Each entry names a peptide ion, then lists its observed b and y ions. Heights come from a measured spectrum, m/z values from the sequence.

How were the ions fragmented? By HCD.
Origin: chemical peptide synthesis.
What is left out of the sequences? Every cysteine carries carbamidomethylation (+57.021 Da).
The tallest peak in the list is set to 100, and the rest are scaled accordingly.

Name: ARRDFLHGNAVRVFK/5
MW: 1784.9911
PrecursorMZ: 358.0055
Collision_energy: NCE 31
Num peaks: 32
147.11 36 y1
192.63 3 b3++
197.13 2 y3++
228.15 2 b2
250.14 100 b4++
275.18 3 y4++
294.18 9 y2
299.50 28 b7+++
318.51 6 b8+++
323.67 63 b5++
324.71 4 y5++
343.20 6 y9+++
356.52 23 b9+++
360.23 10 y6++
380.22 68 b6++
393.25 3 y3
413.22 5 b11+++
417.25 4 y7++
445.76 8 y8++
448.75 13 b7++
465.26 21 b12+++
477.26 9 b8++
498.28 10 b13+++
514.29 5 y9++
534.28 15 b9++
549.35 7 y4
569.80 9 b10++
619.33 5 b11++
646.34 4 b5
648.42 8 y5
719.46 8 y6
890.52 2 y8

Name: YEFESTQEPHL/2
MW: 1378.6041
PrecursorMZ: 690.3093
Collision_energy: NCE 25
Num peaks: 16
269.16 6 y2
293.11 100 b2
366.21 37 y3
440.18 19 b3
495.26 14 y4
544.26 34 y9++
569.22 17 b4
623.31 13 y5
656.26 3 b5
724.36 24 y6
811.39 71 y7
885.36 5 b7
940.44 43 y8
1014.41 3 b8
1087.51 93 y9
1216.55 6 y10

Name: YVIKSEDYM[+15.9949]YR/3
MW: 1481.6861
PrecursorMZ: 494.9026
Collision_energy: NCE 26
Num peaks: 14
175.12 1 y1
263.14 17 b2
324.64 3 y4++
338.18 6 y2
485.22 7 y3
554.24 28 y8++
610.78 100 y9++
648.28 7 y4
660.32 32 y10++
763.31 4 y5
835.42 5 b7
892.35 3 y6
979.38 25 y7
1107.48 2 y8

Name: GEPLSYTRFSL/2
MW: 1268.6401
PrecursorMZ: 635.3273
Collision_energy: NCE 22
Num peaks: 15
187.07 3 b2
219.13 2 y2
284.12 2 b3
397.21 3 b4
484.24 3 b5
522.30 1 y4
542.30 100 y9++
569.78 3 b10++
623.35 4 y5
786.41 5 y6
873.45 11 y7
904.45 1 b8
986.53 2 y8
1051.52 2 b9
1083.58 5 y9

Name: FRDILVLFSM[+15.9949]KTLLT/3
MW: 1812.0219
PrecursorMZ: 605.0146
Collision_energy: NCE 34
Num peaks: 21
120.07 38 y1
233.15 10 y2
304.18 2 b2
323.19 3 b5++
372.72 4 b6++
405.23 3 y7++
419.20 6 b3
429.27 2 b7++
532.29 15 b4
645.37 61 b5
722.41 4 y6
734.41 18 b12++
744.44 100 b6
755.43 3 y13++
790.95 7 b13++
809.44 14 y7
857.52 51 b7
956.51 5 y8
1004.59 16 b8
1091.62 4 b9
1238.66 6 b10

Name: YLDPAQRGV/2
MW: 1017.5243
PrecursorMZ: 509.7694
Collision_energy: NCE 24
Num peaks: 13
277.15 40 b2
314.18 18 y6++
331.21 3 y3
371.70 24 y7++
392.18 47 b3
428.24 2 y8++
451.23 1 b8++
459.27 4 y4
530.30 5 y5
627.36 100 y6
688.33 1 b6
742.38 98 y7
855.47 7 y8

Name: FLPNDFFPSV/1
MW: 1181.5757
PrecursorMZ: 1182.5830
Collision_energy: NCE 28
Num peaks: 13
205.12 3 y2
261.16 5 b2
302.17 64 y3
449.24 66 y4
472.26 3 b4
587.28 17 b5
596.31 2 y5
734.35 55 b6
881.42 69 b7
922.43 100 y8
978.47 2 b8
1035.51 3 y9
1065.50 3 b9